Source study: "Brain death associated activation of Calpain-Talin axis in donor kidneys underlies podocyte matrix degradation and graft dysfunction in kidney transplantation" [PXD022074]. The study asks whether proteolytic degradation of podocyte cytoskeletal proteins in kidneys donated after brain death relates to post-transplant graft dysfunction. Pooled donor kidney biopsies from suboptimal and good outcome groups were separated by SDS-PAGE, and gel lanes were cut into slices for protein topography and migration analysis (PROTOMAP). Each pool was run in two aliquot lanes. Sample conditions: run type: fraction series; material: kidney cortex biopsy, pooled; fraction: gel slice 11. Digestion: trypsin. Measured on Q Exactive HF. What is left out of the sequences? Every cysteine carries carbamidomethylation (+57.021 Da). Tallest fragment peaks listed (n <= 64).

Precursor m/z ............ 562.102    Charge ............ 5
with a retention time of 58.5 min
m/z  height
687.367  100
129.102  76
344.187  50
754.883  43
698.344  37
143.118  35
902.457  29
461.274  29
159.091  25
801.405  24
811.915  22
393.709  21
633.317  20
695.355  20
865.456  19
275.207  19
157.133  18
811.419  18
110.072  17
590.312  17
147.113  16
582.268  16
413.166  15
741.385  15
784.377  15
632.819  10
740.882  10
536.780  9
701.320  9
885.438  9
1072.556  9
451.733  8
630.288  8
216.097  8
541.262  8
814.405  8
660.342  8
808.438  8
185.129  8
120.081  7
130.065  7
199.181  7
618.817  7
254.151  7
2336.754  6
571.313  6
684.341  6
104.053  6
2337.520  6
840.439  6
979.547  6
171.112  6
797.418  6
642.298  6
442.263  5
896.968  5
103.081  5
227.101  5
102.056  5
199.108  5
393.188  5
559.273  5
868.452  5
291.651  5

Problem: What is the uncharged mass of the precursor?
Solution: 2805.474 Da, obtained as 5 × (m/z − 1.00728).

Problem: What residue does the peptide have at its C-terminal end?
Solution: Lysine (K).

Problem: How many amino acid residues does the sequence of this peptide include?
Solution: 25 amino acid residues.

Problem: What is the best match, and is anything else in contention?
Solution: LAKEEGWLAEHMLILGITNPEGEKK
Confidence: 99%

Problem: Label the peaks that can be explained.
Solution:
147.113 → y1+
275.207 → y2+
461.274 → y4+
590.312 → y5+
687.367 → y6+
344.187 → y6++
801.405 → y7+
902.457 → y8+
451.733 → y8++
1072.556 → y10+
536.780 → y10++
185.129 → b2+
442.263 → b4+
571.313 → b5+
814.405 → b7+
632.819 → b11++
698.344 → b12++
754.883 → b13++
811.419 → b14++
129.102 → y1-H2O+
784.377 → y7-NH3+
885.438 → y8-NH3+
157.133 → a2+
143.118 → int LG-CO
171.112 → int LG
199.108 → int PE-CO
216.097 → int TN
227.101 → int PE
413.166 → int PEGE
541.262 → int PEGEK
102.056 → E immonium
104.053 → M immonium
110.072 → H immonium
159.091 → W immonium
811.915 → b14++ M+1